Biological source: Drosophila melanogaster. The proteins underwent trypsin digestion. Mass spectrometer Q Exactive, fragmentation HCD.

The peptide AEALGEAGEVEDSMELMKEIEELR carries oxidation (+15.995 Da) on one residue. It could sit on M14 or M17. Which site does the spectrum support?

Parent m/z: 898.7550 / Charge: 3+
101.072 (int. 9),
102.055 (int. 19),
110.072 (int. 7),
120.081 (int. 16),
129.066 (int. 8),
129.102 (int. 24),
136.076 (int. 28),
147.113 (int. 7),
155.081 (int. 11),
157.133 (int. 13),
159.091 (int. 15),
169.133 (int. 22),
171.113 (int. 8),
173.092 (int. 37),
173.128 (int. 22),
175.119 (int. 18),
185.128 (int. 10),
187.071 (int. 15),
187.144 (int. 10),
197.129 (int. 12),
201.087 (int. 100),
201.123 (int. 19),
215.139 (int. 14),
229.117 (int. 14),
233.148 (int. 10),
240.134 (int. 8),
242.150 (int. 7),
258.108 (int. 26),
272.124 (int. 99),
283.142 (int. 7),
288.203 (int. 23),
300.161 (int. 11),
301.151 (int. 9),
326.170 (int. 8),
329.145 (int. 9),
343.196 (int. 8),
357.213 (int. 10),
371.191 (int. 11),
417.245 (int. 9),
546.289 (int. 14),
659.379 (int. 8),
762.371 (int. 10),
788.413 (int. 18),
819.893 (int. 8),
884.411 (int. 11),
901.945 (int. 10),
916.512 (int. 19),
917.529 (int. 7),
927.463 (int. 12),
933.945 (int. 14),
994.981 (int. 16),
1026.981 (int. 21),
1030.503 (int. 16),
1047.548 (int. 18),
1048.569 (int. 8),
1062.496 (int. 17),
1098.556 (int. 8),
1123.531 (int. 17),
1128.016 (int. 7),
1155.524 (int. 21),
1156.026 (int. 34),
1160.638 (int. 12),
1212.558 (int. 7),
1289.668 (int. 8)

The modification lies on M14, hence AEALGEAGEVEDSM(+15.99)ELMKEIEELR. Evidence: y8 at 1047.548, y9 at 1160.638 and y10 at 1289.668. Fits M14. Does not fit M17.

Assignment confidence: 99%
Peaks accounted for:
* 201.087 = b2
* 272.124 = b3
* 173.092 = a2
* 1156.026 = y20^2 isotope
* 258.108 = internal GEA
* 288.203 = y2
* 1155.524 = y20^2
* 1026.981 = y17^2
* 102.055 = E immonium
* 916.512 = y7
* 201.123 = internal EV-28
* 175.119 = y1
* 788.413 = y6
* 1047.548 = y8
* 1062.496 = y18^2
* 1123.531 = y20-64^2
* 994.981 = y17-64^2
* 1030.503 = y18-64^2
* 187.071 = internal GE
* 229.117 = internal EV
* 933.945 = y15^2
* 546.289 = y4
* 157.133 = internal AL-28
* 1160.638 = y9
* 884.411 = y14^2
* 371.191 = internal EALG
* 185.128 = internal AL
* 762.371 = y12^2
* 901.945 = y15-64^2
* 417.245 = y3
* 101.072 = internal AG-28
* 129.066 = internal AG
* 1289.668 = y10
* 659.379 = y5
* 171.113 = internal LG
* 819.893 = y13^2
* 242.150 = internal ALG